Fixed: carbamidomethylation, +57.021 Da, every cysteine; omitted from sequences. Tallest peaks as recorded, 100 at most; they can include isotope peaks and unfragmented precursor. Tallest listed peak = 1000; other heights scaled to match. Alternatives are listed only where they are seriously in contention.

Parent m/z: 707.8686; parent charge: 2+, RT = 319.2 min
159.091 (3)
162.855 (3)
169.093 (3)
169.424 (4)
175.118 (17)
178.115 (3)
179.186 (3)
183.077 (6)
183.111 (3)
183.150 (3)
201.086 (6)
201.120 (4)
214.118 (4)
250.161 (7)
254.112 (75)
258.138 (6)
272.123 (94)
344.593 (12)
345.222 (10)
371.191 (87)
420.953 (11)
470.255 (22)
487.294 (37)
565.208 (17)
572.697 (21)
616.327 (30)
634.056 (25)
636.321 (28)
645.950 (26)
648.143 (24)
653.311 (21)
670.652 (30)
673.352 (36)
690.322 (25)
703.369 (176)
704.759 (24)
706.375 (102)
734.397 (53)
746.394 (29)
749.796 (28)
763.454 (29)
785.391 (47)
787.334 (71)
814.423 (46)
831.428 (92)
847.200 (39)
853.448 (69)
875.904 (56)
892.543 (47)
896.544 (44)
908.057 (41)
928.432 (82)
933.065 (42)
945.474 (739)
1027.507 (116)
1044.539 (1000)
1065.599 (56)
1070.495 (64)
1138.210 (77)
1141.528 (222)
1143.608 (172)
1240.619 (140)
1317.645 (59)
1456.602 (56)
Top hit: (ac)-ASAVVNQSEAAAVR (99%)
Formula: C58H99N19O22; Precursor mass error: +1.0 ppm; Matched intensity: 70%; Cleavages seen: 10 of 13; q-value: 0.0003; Precursor neutral mass: 1413.723 Da; Residues whose order the peaks leave open: A1-S2, S8-E9
What each peak is: 175.118: y1; 345.222: y3; 487.294: y5; 703.369: y7; 831.428: y8; 945.474: y9; 1044.539: y10; 1143.608: y11; 201.086: b2; 272.123: b3; 371.191: b4; 470.255: b5; 928.432: b9; 1070.495: b11; 1141.528: b12; 1240.619: b13; 1027.507: y10-17; 183.077: b2-18; 254.112: b3-18; 214.118: internal VN

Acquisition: Source organism: Physcomitrium patens. Enzyme used for proteolysis: trypsin. Data were collected on LTQ Orbitrap Velos.